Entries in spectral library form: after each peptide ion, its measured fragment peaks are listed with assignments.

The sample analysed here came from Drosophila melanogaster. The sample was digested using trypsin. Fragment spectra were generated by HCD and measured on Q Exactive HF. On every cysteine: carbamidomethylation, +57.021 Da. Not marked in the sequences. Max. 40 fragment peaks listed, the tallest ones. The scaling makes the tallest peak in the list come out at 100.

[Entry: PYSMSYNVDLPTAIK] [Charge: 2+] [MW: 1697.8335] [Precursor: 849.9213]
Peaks
129.1020 : 9 y_1-H2O
130.0864 : 10 y_1-NH3
136.0756 : 26 Imm-Y
147.1126 : 16 y_1
181.0963 : 8
197.1283 : 4
233.1282 : 100 a_2
251.1026 : 9 int. YS
252.1349 : 8 int. PTA-H2O
260.1971 : 9 y_2
261.1234 : 42 b_2
270.1435 : 10 int. PTA
330.1446 : 30 b_3-H2O
331.2354 : 10 y_3
348.1549 : 58 b_3
355.2344 : 8
383.2284 : 16 int. LPTA
461.1836 : 9 b_4-H2O
479.1942 : 5 b_4
511.3232 : 6 y_5-H2O
526.2977 : 6
529.3342 : 83 y_5
548.2169 : 5 b_5-H2O
566.2198 : 5
642.4188 : 36 y_6
757.4472 : 24 y_7
841.4266 : 7
856.5212 : 17 y_8
857.5140 : 5
942.3979 : 5 b_8
970.5590 : 21 y_9
1057.4290 : 8 b_9
1098.5211 : 11
1133.6200 : 20 y_10
1170.5142 : 5 b_10
1220.6553 : 28 y_11
1222.6395 : 5
1351.6833 : 13 y_12
1438.7233 : 33 y_13
1601.7622 : 7
Certainty: 99%

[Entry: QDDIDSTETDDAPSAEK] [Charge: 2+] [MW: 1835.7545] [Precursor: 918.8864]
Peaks
147.1125 : 8 y_1
201.1230 : 16 int. DI-CO
219.9274 : 34
219.9534 : 36
227.0659 : 16 b_2-NH3
229.1179 : 7 int. DI
244.0931 : 28 b_2
258.1454 : 8 y_2-H2O
341.1097 : 33 b_3-H2O
342.0923 : 28 b_3-NH3
344.1472 : 6 int. DDI
347.1928 : 7 y_3
359.1202 : 61 b_3
385.1728 : 13 int. PSAE
409.1758 : 7
426.1997 : 8
427.1833 : 48
444.2085 : 16
454.1946 : 8 b_4-H2O
455.1784 : 19 b_4-NH3
513.2664 : 8 y_5-H2O
531.2780 : 100 y_5
569.2189 : 22 b_5-H2O
570.2055 : 20 b_5-NH3
602.3146 : 58 y_6
656.2601 : 6
717.3400 : 19 y_7
832.3644 : 18 y_8
909.8734 : 14 precursor-H2O 2+
933.4135 : 47 y_9
1044.4410 : 7 y_10-H2O
1062.4596 : 26 y_10
1163.5142 : 28 y_11
1164.5033 : 16
1217.4673 : 7
1250.5416 : 45 y_12
1347.5463 : 7 y_13-H2O
1365.5669 : 56 y_13
1478.6351 : 6
1593.6785 : 7 y_15
Certainty: 99%

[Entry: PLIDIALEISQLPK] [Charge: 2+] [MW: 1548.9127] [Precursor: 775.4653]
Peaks
118.4595 : 8
118.4682 : 9
120.0811 : 10
123.1174 : 10
129.1024 : 10 y_1-H2O
147.1123 : 9 y_1
154.3508 : 7
164.7565 : 7
183.1492 : 100 a_2
195.8111 : 6
211.1442 : 98 b_2
215.1393 : 11 int. LE-CO
216.1230 : 92
226.1553 : 7 y_2-H2O
229.1188 : 10 int. ID
243.1339 : 10 int. LE
244.1654 : 44 y_2
274.4464 : 8
302.7634 : 12
324.2275 : 7 b_3
342.2036 : 9 int. LID
359.6574 : 7
419.1197 : 7
421.4554 : 10
421.5100 : 10
439.2559 : 54 b_4
524.3495 : 8
542.2886 : 10
561.2648 : 30
572.3371 : 10 y_5
623.3815 : 8 b_6
655.3678 : 11
685.4149 : 13 y_6
793.4141 : 8
814.4639 : 9 y_7
927.5431 : 28 y_8
998.5864 : 42 y_9
1226.7003 : 30 y_11
1264.6318 : 11
1339.7802 : 15 y_12
Certainty: 99%